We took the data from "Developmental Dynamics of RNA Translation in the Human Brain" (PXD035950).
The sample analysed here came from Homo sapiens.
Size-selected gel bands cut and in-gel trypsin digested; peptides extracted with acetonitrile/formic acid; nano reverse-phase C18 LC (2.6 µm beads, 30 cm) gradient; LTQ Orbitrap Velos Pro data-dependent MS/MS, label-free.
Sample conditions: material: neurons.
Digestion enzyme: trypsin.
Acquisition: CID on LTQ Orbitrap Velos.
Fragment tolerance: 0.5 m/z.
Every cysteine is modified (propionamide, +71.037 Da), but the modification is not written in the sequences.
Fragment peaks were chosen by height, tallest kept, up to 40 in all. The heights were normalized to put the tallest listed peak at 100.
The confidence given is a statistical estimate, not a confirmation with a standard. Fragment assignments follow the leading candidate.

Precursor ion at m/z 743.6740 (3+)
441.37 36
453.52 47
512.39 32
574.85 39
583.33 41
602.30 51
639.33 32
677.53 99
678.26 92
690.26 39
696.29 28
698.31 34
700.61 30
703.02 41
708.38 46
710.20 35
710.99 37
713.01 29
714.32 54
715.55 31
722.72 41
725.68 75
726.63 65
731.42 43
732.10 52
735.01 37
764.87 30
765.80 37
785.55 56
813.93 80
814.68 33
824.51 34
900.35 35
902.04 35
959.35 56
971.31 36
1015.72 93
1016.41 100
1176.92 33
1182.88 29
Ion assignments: y5 (714.32), y6 (785.55), y11++ (703.02), y17++ (1015.72), b4 (441.37), b5 (512.39), b6 (583.33), b11 (1182.88), b17++ (971.31), y5-H2O (696.29)
Putative peptide: AQQLAAELEVEMMADM[Oxidation]YNR 0.80 or AQQLAAELEVEM[Oxidation]MADMYNR 0.15
The fragments leave the site open.
Source protein: Mitochondrial import inner membrane translocase subunit Tim10 (TIMM10, P62072)
Location: 6-24
Precursor neutral mass: 2228.000 Da